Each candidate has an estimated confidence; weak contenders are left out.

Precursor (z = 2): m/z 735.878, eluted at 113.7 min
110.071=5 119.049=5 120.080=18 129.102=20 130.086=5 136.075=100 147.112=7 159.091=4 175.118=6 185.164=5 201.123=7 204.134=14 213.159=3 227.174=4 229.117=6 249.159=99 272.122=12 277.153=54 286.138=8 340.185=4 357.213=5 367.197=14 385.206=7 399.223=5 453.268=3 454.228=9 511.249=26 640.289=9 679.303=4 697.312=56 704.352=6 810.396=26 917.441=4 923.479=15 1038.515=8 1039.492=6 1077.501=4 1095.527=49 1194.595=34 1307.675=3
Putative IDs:
1) YLVGDLLGEGSYGK - 99%
PTMs: none; Elemental formula: C67H103N15O22; Theoretical neutral mass: 1469.7402 Da; Backbone bonds with an ion: 13 of 13; Source protein: non-specific serine/threonine protein kinase (MEDL_32151, A0A8S3SA43); Protein positions: 65-78; Organism: Mytilus edulis; Neutral mass: 1469.741 Da; Residues the ladder does not order: none
Assigned peaks:
ion	m/z
imm Y	136.075
a2	249.159
y7	697.312
b2	277.153
y11	1095.527
y12	1194.595
y5	511.249
y8	810.396
y1-H2O	129.102
y9	923.479
y3	367.197
y2	204.134
int. VGD	272.122
y4	454.228
y6	640.289
int. GDL	286.138
y10	1038.515
y1	147.112
int. DL-CO	201.123
int. LVGD	385.206
int. DL	229.117
int. GDLL	399.223
int. LV-CO	185.164
y1-NH3	130.086
y7-H2O	679.303
int. LL	227.174
y13	1307.675
int. LV	213.159

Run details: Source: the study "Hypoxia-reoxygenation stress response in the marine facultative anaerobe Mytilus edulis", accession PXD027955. Species of origin: Mytilus edulis. The enzyme used for digestion was trypsin. The mass spectrometer was Q Exactive.